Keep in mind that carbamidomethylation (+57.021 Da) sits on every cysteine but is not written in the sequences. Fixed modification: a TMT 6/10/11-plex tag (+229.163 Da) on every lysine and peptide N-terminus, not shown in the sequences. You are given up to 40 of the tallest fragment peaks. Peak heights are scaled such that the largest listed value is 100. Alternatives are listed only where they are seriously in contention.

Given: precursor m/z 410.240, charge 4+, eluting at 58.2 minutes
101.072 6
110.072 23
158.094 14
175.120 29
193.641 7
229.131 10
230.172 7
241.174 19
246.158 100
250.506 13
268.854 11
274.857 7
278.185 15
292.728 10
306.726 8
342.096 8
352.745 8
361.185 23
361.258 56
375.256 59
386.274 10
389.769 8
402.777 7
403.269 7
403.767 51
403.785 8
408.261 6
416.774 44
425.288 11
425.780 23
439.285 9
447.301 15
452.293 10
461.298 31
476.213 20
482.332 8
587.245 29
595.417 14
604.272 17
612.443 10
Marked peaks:
| m/z | ion |
|---|---|
| 175.120 | y1 +R |
| 246.158 | y2 +A |
| 361.185 | y3 +D |
| 476.213 | y4 +D |
| 604.272 | y5 +Q |
| 386.274 | b1 +R |
| 193.641 | b1++ |
| 612.443 | b3 +II |
| 306.726 | b3++ |
| 375.256 | b4++ +H |
| 250.506 | b4+++ |
| 425.780 | b5++ +T |
| 461.298 | b6++ +A |
| 158.094 | y1-NH3 |
| 229.131 | y2-NH3 |
| 587.245 | y5-NH3 |
| 482.332 | b2-NH3 |
| 241.174 | b2-H2O++ |
| 595.417 | b3-NH3 |
| 416.774 | b5-H2O++ |
| 452.293 | b6-H2O++ |
| 101.072 | imm Q |
| 110.072 | imm H |
| 230.172 | tag ion |
Proposed peptides:
- RIIHTALQDDAR (99%)
PTMs: only the fixed ones
Chemical formula: C67[13C]4H121N22[15N]O21
Calculated mass: 1636.9212 Da
Bond coverage: 10 of 11
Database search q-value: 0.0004
Protein match: RNA-binding protein KhpB (khpB, B8G0L4)
Stretches of unproven order: none

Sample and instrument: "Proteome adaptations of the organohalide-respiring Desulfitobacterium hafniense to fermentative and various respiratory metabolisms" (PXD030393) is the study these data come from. The biological source of the sample is Desulfitobacterium hafniense DCB-2. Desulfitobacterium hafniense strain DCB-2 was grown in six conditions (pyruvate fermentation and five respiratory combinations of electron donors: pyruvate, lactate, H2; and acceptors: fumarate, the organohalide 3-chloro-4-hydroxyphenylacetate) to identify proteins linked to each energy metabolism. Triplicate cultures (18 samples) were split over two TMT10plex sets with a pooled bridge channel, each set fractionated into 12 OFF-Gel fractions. Conditions of this sample: strain: DCB-2; material: cells; extract: OFF-Gel peptide fraction; fraction: 09. Digestion was done with trypsin. Fragment spectra were generated by HCD and measured on Orbitrap Fusion Lumos.